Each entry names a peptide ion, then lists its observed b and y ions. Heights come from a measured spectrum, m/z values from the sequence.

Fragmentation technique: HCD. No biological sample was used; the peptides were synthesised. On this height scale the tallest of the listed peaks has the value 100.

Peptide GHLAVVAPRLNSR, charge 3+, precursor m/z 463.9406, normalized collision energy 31
175.119   5.0 y1 | 195.088   55.0 b2 | 308.172   15.0 b3 | 371.720   2.0 y6^2 | 379.209   4.0 b4 | 456.772   11.0 y8^2 | 478.277   2.0 b5 | 489.278   2.0 y4
506.307   16.0 y9^2 | 541.825   78.0 y10^2 | 577.346   1.0 b6 | 598.367   100.0 y11^2

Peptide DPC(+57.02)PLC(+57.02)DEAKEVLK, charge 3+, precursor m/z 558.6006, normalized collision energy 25
147.113   7.0 y1 | 213.087   8.0 b2 | 260.197   3.0 y2 | 344.224   4.0 y6^2 | 359.265   1.0 y3 | 373.118   21.0 b3 | 408.745   2.0 y7^2 | 488.308   5.0 y4
546.274   6.0 y9^2 | 583.254   2.0 b5 | 602.816   7.0 y10^2 | 616.403   2.0 y5 | 651.342   100.0 y11^2 | 658.268   1.0 b11^2 | 687.440   2.0 y6 | 731.357   31.0 y12^2
816.483   1.0 y7 | 931.509   2.0 y8 | 1091.540   3.0 y9

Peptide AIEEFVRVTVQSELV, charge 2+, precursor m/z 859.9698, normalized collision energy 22
231.170   70.0 y2 | 447.245   23.3 y4 | 575.304   46.7 y5 | 636.851   63.3 b11^2 | 674.372   23.3 y6 | 680.367   30.0 b12^2 | 689.350   16.7 b6 | 744.888   93.3 b13^2
801.430   83.3 b14^2 | 845.452   13.3 b7 | 944.520   46.7 b8 | 1030.589   13.3 y9 | 1045.568   56.7 b9 | 1144.636   100.0 b10 | 1272.695   50.0 b11 | 1488.769   36.7 b13

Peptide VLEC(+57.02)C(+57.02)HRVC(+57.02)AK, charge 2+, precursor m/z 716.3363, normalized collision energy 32
147.113   10.0 y1 | 213.160   52.0 b2 | 218.150   19.0 y2 | 342.202   10.0 b3 | 378.181   32.0 y3 | 477.249   20.0 y4 | 478.215   8.0 b7^2 | 527.750   8.0 b8^2
545.739   70.0 y8^2 | 607.765   51.0 b9^2 | 610.260   97.0 y9^2 | 633.350   30.0 y5 | 643.284   36.0 b10^2 | 666.802   100.0 y10^2 | 770.409   36.0 y6 | 930.440   39.0 y7
955.424   30.0 b7 | 1054.492   14.0 b8 | 1090.470   49.0 y8 | 1219.513   73.0 y9 | 1332.597   8.0 y10

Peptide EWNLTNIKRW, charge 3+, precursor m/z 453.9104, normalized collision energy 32
205.097   9.0 y1 | 301.692   5.0 y4^2 | 358.714   25.0 y5^2 | 361.198   25.0 y2 | 409.238   77.0 y6^2 | 465.780   33.0 y7^2 | 489.293   59.0 y3 | 522.801   48.0 y8^2
602.377   45.0 y4 | 716.420   64.0 y5 | 817.468   100.0 y6 | 930.552   7.0 y7

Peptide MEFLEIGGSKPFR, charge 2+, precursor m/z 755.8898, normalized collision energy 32
175.119   11.0 y1 | 261.090   61.0 b2 | 408.159   47.0 b3 | 419.240   16.0 y3 | 431.251   8.0 y8^2 | 495.772   8.0 y9^2 | 521.243   9.0 b4 | 547.335   2.0 y4
552.314   11.0 y10^2 | 625.848   14.0 y11^2 | 634.367   3.0 y5 | 650.285   12.0 b5 | 690.370   7.0 y12^2 | 691.389   19.0 y6 | 748.410   100.0 y7 | 861.494   62.0 y8
990.537   68.0 y9 | 1103.621   26.0 y10 | 1250.689   18.0 y11 | 1379.732   2.0 y12

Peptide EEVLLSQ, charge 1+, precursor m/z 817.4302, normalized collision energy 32
147.076   18.0 y1 | 234.108   39.0 y2 | 259.092   60.0 b2 | 347.193   9.0 y3 | 358.161   100.0 b3 | 460.277   4.0 y4 | 471.245   32.0 b4 | 584.329   5.0 b5